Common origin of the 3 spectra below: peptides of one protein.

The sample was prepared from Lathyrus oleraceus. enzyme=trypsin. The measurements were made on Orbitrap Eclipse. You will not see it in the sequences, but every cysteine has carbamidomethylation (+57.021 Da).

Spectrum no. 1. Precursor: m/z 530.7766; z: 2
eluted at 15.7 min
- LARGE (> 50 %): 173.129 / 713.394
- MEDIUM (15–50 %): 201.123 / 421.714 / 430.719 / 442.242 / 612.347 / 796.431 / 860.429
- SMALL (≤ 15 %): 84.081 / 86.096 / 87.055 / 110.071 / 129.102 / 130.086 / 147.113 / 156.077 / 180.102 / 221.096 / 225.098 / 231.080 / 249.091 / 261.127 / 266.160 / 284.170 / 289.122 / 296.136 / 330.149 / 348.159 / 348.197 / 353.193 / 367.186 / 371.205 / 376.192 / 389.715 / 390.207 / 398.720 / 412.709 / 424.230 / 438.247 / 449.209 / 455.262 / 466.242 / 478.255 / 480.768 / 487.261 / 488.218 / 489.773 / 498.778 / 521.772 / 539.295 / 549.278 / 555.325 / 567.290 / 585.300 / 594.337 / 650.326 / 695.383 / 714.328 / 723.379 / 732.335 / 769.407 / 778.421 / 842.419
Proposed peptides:
  SLM(ox)TGLASHK (0.99)
Explained peaks: imm. K-NH3 (84.081) | imm. L/I (86.096) | imm. H (110.071) | y1-H2O+ (129.102) | y1-NH3+ (130.086) | y1+ (147.113) | a2+ (173.129) | b2+ (201.123) | int. M(ox)T-CO (221.096) | int. SH (225.098) | int. M(ox)T-H2O (231.080) | int. M(ox)T (249.091) | int. LM(ox) (261.127) | y2-H2O+ (266.160) | y2+ (284.170) | int. ASH (296.136) | b3-H2O+ (330.149) | b3+ (348.159) | y7-H2O++ (348.197) | y3-H2O+ (353.193) | y3+ (371.205) | y8-CH4SO++ (398.720) | y8-H2O++ (421.714) | y4-H2O+ (424.230) | y8++ (430.719) | y4+ (442.242) | b4+ (449.209) | y9-CH4SO++ (455.262) | y9-H2O++ (478.255) | y9++ (487.261) | b5-H2O+ (488.218) | parent-CH4SO++ (498.778) | parent-H2O++ (521.772) | y5+ (555.325) | y6-H2O+ (594.337) | y6+ (612.347) | y7-H2O+ (695.383) | y7+ (713.394) | y8-CH4SO+ (796.431) | y8-H2O+ (842.419) | y8+ (860.429)

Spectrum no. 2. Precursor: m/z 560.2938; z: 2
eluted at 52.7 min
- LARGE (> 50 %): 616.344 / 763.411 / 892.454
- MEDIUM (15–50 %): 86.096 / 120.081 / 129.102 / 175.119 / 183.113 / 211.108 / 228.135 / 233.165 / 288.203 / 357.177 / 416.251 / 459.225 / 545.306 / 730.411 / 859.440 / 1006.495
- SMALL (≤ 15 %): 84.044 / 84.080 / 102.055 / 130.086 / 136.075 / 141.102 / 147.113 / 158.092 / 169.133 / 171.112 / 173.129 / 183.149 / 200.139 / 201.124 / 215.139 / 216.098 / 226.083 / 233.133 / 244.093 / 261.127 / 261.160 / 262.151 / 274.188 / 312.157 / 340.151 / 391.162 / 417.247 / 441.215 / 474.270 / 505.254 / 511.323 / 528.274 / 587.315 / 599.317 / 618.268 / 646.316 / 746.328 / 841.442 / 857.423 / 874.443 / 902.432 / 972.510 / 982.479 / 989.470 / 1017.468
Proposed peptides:
  LNEFAQELR (0.99)
Explained peaks: imm. E-H2O (84.044) | imm. L/I (86.096) | imm. E (102.055) | imm. F (120.081) | y1-NH3+ (158.092) | y1+ (175.119) | a2+ (200.139) | b2-NH3+ (211.108) | int. NE-CO (216.098) | int. NE-H2O (226.083) | b2+ (228.135) | int. NE (244.093) | y2+ (288.203) | b3-NH3+ (340.151) | b3+ (357.177) | int. NEF (391.162) | y3+ (417.247) | y4-NH3+ (528.274) | y4+ (545.306) | y5-NH3+ (599.317) | y5+ (616.344) | y6+ (763.411) | y7-H2O+ (874.443) | y7+ (892.454) | y8-NH3+ (989.470) | y8+ (1006.495)

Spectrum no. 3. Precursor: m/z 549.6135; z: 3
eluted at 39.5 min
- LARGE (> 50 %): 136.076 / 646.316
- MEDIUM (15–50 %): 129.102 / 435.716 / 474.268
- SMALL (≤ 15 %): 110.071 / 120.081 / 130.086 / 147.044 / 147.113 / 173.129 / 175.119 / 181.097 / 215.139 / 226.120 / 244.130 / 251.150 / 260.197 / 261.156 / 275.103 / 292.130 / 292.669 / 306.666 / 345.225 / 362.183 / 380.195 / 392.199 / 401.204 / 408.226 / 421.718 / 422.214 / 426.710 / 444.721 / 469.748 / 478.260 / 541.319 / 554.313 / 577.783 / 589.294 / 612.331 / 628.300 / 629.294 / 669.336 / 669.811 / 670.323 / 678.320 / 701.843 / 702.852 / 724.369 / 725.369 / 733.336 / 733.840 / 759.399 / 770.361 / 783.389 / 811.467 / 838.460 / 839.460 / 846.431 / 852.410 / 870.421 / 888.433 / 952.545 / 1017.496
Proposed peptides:
  ELHLHGNSIGDEGIR (0.99)
Explained peaks: imm. H (110.071) | y1+ (175.119) | a2+ (215.139) | int. LH (251.150) | b5-H2O++ (306.666) | y3+ (345.225) | b3-H2O+ (362.183) | b3+ (380.195) | b7-H2O++ (392.199) | b7++ (401.204) | int. LHGN (422.214) | b8-H2O++ (435.716) | b8++ (444.721) | y4+ (474.268) | y11++ (577.783) | y5+ (589.294) | b5-H2O+ (612.331) | y6-H2O+ (628.300) | y6-NH3+ (629.294) | y6+ (646.316) | y13++ (702.852) | y7+ (759.399) | b7-H2O+ (783.389) | y8+ (846.431) | b8-H2O+ (870.421) | b8+ (888.433) | y10+ (1017.496)

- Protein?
  Protein NLRC3 (KIW84_023345, A0A9D4YDX6, Pisum sativum).

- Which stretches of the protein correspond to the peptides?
  LNEFAQELR (166-174), ELHLHGNSIGDEGIR (346-360), SLMTGLASHK (361-370).

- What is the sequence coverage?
  34 of 609 amino acid residues (6%).